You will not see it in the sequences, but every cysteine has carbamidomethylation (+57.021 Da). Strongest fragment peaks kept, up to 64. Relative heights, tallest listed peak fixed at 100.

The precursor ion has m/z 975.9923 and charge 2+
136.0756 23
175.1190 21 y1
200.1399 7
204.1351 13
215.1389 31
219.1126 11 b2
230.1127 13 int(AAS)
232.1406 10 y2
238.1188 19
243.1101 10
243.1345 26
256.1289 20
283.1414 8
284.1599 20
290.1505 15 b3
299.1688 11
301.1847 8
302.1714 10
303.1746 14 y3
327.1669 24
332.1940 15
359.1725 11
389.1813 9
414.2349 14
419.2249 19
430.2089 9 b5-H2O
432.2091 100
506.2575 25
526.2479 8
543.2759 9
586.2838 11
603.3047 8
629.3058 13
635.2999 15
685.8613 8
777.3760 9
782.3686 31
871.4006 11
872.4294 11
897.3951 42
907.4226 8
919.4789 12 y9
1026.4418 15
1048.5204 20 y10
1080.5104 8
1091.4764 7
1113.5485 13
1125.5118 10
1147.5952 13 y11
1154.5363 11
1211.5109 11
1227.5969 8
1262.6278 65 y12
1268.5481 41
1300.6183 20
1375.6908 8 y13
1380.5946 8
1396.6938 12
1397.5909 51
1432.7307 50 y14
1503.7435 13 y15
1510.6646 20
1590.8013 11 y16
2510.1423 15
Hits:
1. AFAASAGIDVETSDISLAGR: 99%
Elemental formula: C83H135N23O31 | Theoretical neutral mass: 1949.9694 Da | Precursor mass error: +0.3 ppm | Matched intensity: 25% | Neutral mass: 1949.970 Da | Residues whose order the peaks leave open: A1-F2, T12-L17

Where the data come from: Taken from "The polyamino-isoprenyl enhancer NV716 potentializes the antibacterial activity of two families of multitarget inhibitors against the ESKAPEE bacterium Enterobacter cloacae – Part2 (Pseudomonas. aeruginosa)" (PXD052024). Sample organism: Pseudomonas aeruginosa BWHPSA046. Experimental condition: strain: PAO1; material: total cell lysate; extract: streptavidin enrichment of desthiobiotin-clicked proteins. Protease used: trypsin. Measurements were performed with Q Exactive Plus as the instrument. Fragments with a clear isotope pattern were recalculated as singly charged ions.